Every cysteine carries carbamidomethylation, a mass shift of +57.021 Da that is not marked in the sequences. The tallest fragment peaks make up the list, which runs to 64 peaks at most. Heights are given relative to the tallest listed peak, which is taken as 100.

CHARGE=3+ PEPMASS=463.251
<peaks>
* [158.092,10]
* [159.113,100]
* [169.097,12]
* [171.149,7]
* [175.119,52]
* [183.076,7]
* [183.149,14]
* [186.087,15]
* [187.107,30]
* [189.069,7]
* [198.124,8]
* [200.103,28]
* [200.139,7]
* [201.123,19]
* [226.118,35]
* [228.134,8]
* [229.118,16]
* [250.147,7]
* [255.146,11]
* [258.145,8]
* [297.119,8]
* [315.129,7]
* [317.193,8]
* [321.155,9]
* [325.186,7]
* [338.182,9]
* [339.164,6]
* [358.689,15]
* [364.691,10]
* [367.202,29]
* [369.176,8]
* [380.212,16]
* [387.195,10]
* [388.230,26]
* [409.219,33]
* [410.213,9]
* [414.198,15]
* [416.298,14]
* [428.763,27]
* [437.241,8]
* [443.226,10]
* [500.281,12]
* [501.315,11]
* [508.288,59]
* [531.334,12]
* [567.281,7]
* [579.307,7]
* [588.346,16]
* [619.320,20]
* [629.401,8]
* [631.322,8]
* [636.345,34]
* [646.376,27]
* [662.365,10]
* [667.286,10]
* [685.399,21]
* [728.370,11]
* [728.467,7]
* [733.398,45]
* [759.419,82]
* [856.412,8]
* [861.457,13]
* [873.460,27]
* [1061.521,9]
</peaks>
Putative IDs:
  VEANIGAPQVAYR - very strong, 99%
Modifications: none
Bond coverage: 9 of 12
Source protein: Elongation factor G (fusA, Q5LMR4)
Protein positions: 485-497
Peak assignments: y1-NH3 158.092, y1 175.119, a2 201.123, int GAP 226.118, b2 229.118, int EAN-H2O 297.119, int EAN 315.129, y2-NH3 321.155, int PQV 325.186, y2 338.182, y6-NH3^2 358.689, y6^2 367.202, y3 409.219, b4 414.198, y4 508.288, b6-NH3 567.281, y5-NH3 619.320, y5 636.345, y6 733.398, y8 861.457
Probable co-eluting peptide: SVAAGMNPMDLKR/3 at m/z 463.90, with b2 187.107, b3 258.145, y3 416.298, y5 662.365, y6 759.419, y7 873.460, y9 1061.521

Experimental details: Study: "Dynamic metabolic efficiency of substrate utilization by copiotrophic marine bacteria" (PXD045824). Species listed for the study: Alteromonas macleodii and Ruegeria pomeroyi DSS-3. Sample details: strain: DSS-3; material: cells; medium: acetate. Digestion enzyme: trypsin. The peptides were measured on Orbitrap Fusion.